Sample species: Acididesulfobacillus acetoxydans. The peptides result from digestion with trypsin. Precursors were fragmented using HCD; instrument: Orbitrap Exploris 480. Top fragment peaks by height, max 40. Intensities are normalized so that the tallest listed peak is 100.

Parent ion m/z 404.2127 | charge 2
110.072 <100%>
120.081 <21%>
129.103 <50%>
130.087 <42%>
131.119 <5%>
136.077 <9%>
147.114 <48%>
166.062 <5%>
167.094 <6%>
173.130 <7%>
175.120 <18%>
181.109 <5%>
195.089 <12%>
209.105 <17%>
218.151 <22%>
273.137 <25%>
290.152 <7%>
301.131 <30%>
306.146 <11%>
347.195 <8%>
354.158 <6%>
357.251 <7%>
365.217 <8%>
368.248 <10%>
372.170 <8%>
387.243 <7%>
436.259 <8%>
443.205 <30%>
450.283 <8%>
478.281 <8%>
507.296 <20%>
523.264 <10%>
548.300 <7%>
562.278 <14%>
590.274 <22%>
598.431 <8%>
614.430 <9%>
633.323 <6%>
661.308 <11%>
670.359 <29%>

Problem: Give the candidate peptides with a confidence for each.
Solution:
  HYAAFAK	almost certain

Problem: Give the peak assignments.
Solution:
m/z 110.07: imm. H
m/z 120.08: imm. F
m/z 129.10: y1-H2O
m/z 130.09: y1-NH3
m/z 136.08: imm. Y
m/z 147.11: y1
m/z 218.15: y2
m/z 273.14: a2
m/z 290.15: internal-AAF
m/z 301.13: b2
m/z 306.15: internal-YAA
m/z 354.16: b3-H2O
m/z 365.22: y3
m/z 372.17: b3
m/z 436.26: y4
m/z 443.21: b4
m/z 507.30: y5
m/z 562.28: a5
m/z 590.27: b5
m/z 661.31: b6
m/z 670.36: y6

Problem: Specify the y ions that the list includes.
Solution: y1, y2, y3, y4, y5 and y6.